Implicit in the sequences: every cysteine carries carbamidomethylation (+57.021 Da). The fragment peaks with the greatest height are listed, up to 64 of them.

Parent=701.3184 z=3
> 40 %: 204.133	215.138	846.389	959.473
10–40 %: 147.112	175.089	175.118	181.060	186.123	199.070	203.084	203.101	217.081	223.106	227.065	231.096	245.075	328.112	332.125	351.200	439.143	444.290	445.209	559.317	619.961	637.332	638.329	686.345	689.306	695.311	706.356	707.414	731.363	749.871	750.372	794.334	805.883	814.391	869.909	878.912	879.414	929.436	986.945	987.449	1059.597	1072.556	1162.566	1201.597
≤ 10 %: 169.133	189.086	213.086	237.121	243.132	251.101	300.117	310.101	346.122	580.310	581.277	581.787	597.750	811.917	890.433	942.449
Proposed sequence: EDTEESHLRDYFTQFGK (prob. 99%)
Mass error: -2.6 ppm
Share of listed intensity explained: 39%
Bonds covered: 11 of 16
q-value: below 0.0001
From protein: Heterogeneous nuclear ribonucleoprotein A1b (HNRNPA1L2, A0A671X7L2)
Position in protein: 113-129
Protein's organism: Sparus aurata
Neutral mass: 2100.933 Da
Residues whose order the peaks leave open: H7-D10, Y11-F12, T13-Q14
Identified fragments: y1 = 147.11 | y2-H2O = 186.12 | y2 = 204.13 | a2 = 217.08 | b2-H2O = 227.07 | b2 = 245.08 | b3-H2O = 328.11 | b3 = 346.12 | y3 = 351.20 | y5 = 580.31 | b10-H2O²⁺ = 597.75 | y15³⁺ = 619.96 | precursor-H2O³⁺ = 695.31 | y11²⁺ = 706.36 | y12²⁺ = 749.87 | y12²⁺+i = 750.37 | y13-NH3²⁺ = 805.88 | y13²⁺ = 814.39 | y14-H2O²⁺ = 869.91 | y14²⁺ = 878.91 | y14²⁺+i = 879.41 | y7 = 890.43 | y15²⁺ = 929.44 | y16²⁺ = 986.95 | y8-H2O = 987.45

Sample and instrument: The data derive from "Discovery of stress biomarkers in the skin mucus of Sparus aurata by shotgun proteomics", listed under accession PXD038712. The sample was obtained from Sparus aurata. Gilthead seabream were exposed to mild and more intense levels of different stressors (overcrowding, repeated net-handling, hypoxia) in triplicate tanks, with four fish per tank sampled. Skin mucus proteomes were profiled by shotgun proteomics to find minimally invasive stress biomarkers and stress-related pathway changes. Recorded for this sample: material: skin mucus; treatment: hypoxia. Proteins were digested with trypsin. Tandem mass spectra were obtained on Q Exactive.